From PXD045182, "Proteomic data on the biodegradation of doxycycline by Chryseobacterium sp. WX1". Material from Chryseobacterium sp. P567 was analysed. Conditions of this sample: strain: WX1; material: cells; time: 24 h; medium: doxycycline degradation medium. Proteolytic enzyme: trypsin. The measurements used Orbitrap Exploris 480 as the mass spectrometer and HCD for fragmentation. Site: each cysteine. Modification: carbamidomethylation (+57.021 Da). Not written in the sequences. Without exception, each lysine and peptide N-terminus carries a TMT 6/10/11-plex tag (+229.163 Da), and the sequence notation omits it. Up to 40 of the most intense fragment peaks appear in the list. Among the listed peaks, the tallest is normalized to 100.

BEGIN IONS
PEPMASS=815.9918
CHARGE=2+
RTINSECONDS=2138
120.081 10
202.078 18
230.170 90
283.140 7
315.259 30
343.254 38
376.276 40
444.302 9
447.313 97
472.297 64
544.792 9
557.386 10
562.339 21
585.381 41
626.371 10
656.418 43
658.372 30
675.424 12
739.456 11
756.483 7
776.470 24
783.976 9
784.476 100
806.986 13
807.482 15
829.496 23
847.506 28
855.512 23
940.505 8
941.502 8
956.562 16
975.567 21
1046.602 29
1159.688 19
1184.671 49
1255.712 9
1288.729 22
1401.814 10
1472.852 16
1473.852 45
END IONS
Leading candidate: IELAQATLDAK
Assignment confidence: very strong, 99%
Molecular formula: C67[13C]8H129N15[15N]2O22; Theoretical neutral mass: 1629.9707 Da; Mass error: -1.0 ppm; Protein match: TolC family protein (EU348_02915, A0A411DII2); Protein positions: 203-213
Peak labels: 230.170 [tag ion]; 315.259 [a1+]; 343.254 [b1+]; 376.276 [y1+]; 444.302 [a2+]; 447.313 [y2+]; 472.297 [b2+]; 557.386 [a3+]; 562.339 [y3+]; 585.381 [b3+]; 656.418 [b4+]; 675.424 [y4+]; 756.483 [a5+]; 776.470 [y5+]; 784.476 [b5+]; 806.986 [parent-H2O++]; 807.482 [parent-NH3++]; 829.496 [y6-H2O+]; 847.506 [y6+]; 855.512 [b6+]; 956.562 [b7+]; 975.567 [y7+]; 1046.602 [y8+]; 1159.688 [y9+]; 1184.671 [b9+]; 1255.712 [b10+]; 1288.729 [y10+]